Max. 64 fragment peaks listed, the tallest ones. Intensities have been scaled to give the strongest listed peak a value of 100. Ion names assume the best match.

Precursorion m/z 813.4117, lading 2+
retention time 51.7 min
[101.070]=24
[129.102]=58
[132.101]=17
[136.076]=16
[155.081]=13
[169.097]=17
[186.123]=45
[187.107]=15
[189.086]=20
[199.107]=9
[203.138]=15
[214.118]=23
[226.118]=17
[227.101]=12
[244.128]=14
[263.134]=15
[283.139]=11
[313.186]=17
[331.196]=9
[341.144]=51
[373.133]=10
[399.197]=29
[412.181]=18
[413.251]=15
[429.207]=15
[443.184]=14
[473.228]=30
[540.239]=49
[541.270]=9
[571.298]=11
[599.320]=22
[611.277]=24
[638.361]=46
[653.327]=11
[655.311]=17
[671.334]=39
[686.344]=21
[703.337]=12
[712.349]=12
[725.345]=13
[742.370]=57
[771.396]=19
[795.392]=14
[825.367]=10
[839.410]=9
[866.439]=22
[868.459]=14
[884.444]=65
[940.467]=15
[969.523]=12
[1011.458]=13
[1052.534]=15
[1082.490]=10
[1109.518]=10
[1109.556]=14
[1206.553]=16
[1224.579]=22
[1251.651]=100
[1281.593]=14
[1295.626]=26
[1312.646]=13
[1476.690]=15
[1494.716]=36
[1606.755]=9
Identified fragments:
132.10,y1 +I
203.14,y2 +A
331.20,y3 +Q
742.37,y8
940.47,y10 +PT
214.12,b2 +NV
413.25,b4 +KA
686.34,b7 +GES
884.44,b9 +PT
1052.53,b11 +PA
1109.56,b12 +G
1224.58,b13 +D
1295.63,b14 +A
1494.72,b16 +QA
313.19,y3-H2O
725.35,y8-NH3
866.44,b9-H2O
703.34,b15-H2O++
1476.69,b16-H2O
186.12,a2
226.12,internal PAG
341.14,internal PAGD
412.18,internal PAGDA
540.24,internal PAGDAQ
101.07,Q immonium
Match: NVKAGESPTPAGDAQAI
Certainty: confident
Calculated monoisotopic mass: 1624.8057 Da | Bonds covered: 10 of 16

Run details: Source species: Mus musculus. The experiment did not involve protease digestion of the sample. The mass spectrometer used for acquisition was Q Exactive.